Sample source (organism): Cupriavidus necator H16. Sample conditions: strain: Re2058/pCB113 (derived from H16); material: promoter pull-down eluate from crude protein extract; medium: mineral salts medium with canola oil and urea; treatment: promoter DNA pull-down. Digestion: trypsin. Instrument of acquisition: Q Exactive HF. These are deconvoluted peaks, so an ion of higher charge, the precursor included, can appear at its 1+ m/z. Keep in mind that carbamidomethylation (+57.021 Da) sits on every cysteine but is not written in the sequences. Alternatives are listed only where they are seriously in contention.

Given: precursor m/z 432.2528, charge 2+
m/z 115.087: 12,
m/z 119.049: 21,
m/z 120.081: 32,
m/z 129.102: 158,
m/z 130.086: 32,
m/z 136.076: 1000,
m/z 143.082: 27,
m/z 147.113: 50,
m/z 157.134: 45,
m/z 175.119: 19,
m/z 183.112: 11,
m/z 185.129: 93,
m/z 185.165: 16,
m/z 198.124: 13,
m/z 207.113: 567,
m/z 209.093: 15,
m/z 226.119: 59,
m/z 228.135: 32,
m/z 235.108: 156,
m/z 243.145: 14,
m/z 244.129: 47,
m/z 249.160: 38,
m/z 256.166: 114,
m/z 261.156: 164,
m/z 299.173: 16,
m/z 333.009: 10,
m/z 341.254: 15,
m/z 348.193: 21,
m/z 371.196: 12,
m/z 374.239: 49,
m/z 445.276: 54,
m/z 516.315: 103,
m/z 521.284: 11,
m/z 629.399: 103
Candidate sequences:
1) AYLAALNK - 99%
Precursor error: -0.2 ppm
Matched intensity: 91%
Backbone bonds with an ion: 6 of 7
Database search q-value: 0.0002
From protein: 2-isopropylmalate synthase (leuA, Q0KCT8)
Organism: Cupriavidus necator
Order taken from the database: A1-Y2
Fragment matches: {"115.09": "int(AA-CO)", "129.10": "y1-H2O+", "130.09": "y1-NH3+", "136.08": "imm. Y", "143.08": "int(AA)", "147.11": "y1+", "157.13": "int(LA-CO)", "185.13": "int(LA)", "207.11": "a2+", "228.14": "int(LN)", "235.11": "b2+", "243.15": "y2-H2O+", "244.13": "y2-NH3+", "256.17": "int(LAA)", "261.16": "y2+", "299.17": "int(ALN)", "348.19": "b3+", "374.24": "y3+", "445.28": "y4+", "516.32": "y5+", "629.40": "y6+"}